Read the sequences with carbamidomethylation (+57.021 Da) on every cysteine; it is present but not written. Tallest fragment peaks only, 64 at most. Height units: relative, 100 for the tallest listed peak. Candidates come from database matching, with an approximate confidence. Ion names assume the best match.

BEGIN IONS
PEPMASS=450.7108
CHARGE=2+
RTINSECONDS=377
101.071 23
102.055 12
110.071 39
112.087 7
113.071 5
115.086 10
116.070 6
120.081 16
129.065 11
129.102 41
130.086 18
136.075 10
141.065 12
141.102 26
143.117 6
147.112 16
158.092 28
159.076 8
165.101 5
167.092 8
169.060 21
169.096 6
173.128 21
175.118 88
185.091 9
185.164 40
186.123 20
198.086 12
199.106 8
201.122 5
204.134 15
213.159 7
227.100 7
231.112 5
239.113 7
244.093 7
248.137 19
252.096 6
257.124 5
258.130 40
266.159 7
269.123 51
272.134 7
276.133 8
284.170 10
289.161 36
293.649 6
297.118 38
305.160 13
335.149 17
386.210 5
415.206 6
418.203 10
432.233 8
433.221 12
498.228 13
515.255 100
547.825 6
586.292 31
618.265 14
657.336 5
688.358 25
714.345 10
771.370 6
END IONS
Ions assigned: 175.118 (y1 +R); 289.161 (y2 +N); 418.203 (y3 +E); 515.255 (y4 +P); 258.130 (y4^2+); 586.292 (y5 +A); 293.649 (y5^2+); 714.345 (y7 +GA); 771.370 (y8 +G); 244.093 (b3 +EGG); 158.092 (y1-NH3); 272.134 (y2-NH3); 498.228 (y4-NH3); 169.060 (b2-H2O); 297.118 (b4-H2O); 102.055 (a1); 159.076 (a2); 101.071 (internal GA-CO); 129.065 (internal GA); 141.102 (internal AP-CO); 169.096 (internal AP); 199.106 (internal PE-CO); 227.100 (internal PE); 257.124 (internal GGAA); 112.087 (imm(R-NH3))
Peptide: EGGAAPENR
Probability: 0.99
Calculated mass: 899.4097 Da; Mass error: -3.0 ppm; Stretches of unproven order: none

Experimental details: The proteins underwent trypsin digestion. Fragmentation: HCD; instrument: Q Exactive HF.